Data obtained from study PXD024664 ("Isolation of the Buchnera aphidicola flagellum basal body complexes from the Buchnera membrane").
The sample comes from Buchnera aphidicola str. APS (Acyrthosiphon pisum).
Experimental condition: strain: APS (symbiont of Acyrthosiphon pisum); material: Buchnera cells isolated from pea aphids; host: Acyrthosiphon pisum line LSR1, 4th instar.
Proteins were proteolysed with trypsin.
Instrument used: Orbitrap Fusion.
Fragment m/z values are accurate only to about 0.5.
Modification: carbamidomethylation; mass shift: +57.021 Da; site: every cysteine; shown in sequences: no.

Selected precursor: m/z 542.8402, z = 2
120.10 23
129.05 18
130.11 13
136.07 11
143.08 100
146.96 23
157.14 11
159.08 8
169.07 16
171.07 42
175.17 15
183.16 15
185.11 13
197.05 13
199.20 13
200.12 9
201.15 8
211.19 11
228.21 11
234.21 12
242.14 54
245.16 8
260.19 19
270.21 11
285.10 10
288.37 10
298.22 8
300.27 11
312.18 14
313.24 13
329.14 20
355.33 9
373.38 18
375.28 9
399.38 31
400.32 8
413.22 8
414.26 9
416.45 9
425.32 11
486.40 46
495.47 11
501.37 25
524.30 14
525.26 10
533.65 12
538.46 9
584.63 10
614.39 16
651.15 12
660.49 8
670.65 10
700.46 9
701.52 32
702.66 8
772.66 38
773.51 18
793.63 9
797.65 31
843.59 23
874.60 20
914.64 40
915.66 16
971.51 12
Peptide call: GIAAASLGAILK 99%
Modified residues: none
Molecular formula: C49H89N13O14
Mass error: +0.6 ppm
Source protein: CTP synthase (pyrG, P57491)
Location: 19-30
Observed mass: 1083.666 Da
Stretches of unproven order: G1-I2, G8-A9, L11-K12
Peak annotations: y2 +LK (260.19), y3 +I (373.38), y5 +GA (501.37), y6 +L (614.39), y7 +S (701.52), y8 +A (772.66), y9 +A (843.59), y10 +A (914.64), b2 +GI (171.07), b3 +A (242.14), b4 +A (313.24), y3-H2O (355.33), a2 (143.08), y7 iso1 (702.66), y8 iso1 (773.51), y10 iso1 (915.66)